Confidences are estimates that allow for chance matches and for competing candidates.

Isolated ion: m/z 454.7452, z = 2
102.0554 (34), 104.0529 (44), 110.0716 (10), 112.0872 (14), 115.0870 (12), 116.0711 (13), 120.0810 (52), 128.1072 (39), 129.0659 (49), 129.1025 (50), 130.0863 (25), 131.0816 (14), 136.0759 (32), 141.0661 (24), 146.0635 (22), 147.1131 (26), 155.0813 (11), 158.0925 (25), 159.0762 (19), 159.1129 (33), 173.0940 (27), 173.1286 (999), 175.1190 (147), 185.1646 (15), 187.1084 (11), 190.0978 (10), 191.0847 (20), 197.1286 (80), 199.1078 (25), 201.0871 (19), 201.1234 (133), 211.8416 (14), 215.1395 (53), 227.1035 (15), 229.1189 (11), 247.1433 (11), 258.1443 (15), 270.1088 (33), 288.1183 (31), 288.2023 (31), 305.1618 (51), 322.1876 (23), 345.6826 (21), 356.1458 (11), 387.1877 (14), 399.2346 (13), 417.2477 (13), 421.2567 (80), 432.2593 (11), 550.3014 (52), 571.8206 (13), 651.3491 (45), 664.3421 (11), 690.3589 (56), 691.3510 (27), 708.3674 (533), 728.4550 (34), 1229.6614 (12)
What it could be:
* SLGTEVFR	0.99
Theoretical neutral mass: 907.4763 Da
Explained intensity: 75%
Cleavages seen: 6 of 7
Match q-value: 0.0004
Source protein: Uncharacterized aromatic compound monooxygenase YhjG (yhjG, O07561)
Species: Bacillus subtilis
Stretches of unproven order: S1-L2
Assigned peaks: 102.0554 (imm E) | 112.0872 (imm R-NH3) | 120.0810 (imm F) | 131.0816 (int. GT-CO) | 141.0661 (int. GT-H2O) | 158.0925 (y1-NH3) | 159.0762 (int. GT) | 173.1286 (a2) | 175.1190 (y1) | 201.1234 (b2) | 229.1189 (int. EV) | 247.1433 (int. VF) | 258.1443 (b3) | 270.1088 (int. GTE-H2O) | 288.1183 (int. GTE) | 305.1618 (y2-NH3) | 322.1876 (y2) | 345.6826 (y6-H2O++) | 387.1877 (int. GTEV) | 421.2567 (y3) | 550.3014 (y4) | 651.3491 (y5) | 690.3589 (y6-H2O) | 708.3674 (y6)

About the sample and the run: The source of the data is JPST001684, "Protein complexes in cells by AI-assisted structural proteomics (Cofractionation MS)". Taxonomy: Bacillus subtilis subsp. subtilis str. 168. Recorded for this sample: strain: 168. The peptides come from proteins digested with trypsin. These spectra were measured on Q Exactive.